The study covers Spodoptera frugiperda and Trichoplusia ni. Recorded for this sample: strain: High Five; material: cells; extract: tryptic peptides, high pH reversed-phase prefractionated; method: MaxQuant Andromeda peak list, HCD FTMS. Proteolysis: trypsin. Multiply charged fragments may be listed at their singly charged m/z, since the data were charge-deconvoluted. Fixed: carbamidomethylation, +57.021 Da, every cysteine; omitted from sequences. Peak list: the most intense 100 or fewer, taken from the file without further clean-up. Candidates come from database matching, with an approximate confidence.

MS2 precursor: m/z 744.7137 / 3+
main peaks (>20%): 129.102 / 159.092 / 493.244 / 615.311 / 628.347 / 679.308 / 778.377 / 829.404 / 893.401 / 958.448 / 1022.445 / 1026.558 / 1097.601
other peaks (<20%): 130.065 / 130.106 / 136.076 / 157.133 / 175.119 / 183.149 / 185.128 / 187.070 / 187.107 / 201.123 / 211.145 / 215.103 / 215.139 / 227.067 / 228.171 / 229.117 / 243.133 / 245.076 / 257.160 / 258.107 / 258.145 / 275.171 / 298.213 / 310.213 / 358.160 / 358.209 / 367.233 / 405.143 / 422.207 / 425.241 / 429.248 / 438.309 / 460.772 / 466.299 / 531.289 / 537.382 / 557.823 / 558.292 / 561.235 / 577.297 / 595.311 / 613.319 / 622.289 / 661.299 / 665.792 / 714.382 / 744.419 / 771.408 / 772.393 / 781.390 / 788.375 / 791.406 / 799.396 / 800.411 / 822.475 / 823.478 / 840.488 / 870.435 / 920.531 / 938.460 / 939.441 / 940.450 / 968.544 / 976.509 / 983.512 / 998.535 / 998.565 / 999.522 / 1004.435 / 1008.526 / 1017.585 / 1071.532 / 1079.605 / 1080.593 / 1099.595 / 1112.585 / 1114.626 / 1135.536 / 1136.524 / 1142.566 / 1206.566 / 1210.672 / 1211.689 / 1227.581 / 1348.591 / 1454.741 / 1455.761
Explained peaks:
- y2 +QK, 275.17
- y3 +M(+15.99), 422.21
- y4 +A, 493.24
- y5 +E, 622.29
- y6 +G, 679.31
- y7 +V, 778.38
- y8 +D, 893.40
- y9 +E, 1022.45
- y10 +L, 1135.54
- y11 +A, 1206.57
- b2 +VK, 228.17
- b4 +PL, 438.31
- b5 +V, 537.38
- b8 +DST, 840.49
- b9 +W, 1026.56
- b10 +A, 1097.60
- b11 +L, 1210.67
- b13 +ED, 1454.74
- b16^2 +VGE, 870.44
- y1-18, 129.10
- y2-18, 257.16
- y2-17, 258.15
- y3-64, 358.21
- y4-64, 429.25
- y5-64, 558.29
- y6-64, 615.31
- y6-18, 661.30
- y7-64, 714.38
- y8-64, 829.40
- y9-64, 958.45
- y9-18, 1004.44
- y10-64, 1071.53
- y11-64, 1142.57
- b2-17, 211.15
- b8-18, 822.48
- a9, 998.57
- AL-28 internal, 157.13
- AL internal, 185.13
- GE internal, 187.07
- VD-28 internal, 187.11
- VD internal, 215.10
- LE-28 internal, 215.14
- ED-18 internal, 227.07
- LE internal, 243.13
- ED internal, 245.08
- GEA internal, 258.11
- PLV internal, 310.21
- LED internal, 358.16
- GEAM(+15.99) internal, 405.14
- PLVD internal, 425.24
- PLVDST internal, 613.32
- W immonium, 159.09
- y1-18 13C, 130.11
Candidate sequences:
* VKPLVDSTWALEDVGEAM(+15.99)QK (prob. 99%)
Formula: C98H158N24O33S
Theoretical neutral mass: 2231.1144 Da
Precursor mass error: +2.2 ppm
Share of listed intensity explained: 76%
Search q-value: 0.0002
Precursor neutral mass: 2231.119 Da
Order not fixed by the main ion series: V1-K2, P3-L4, D6-T8, Q19-K20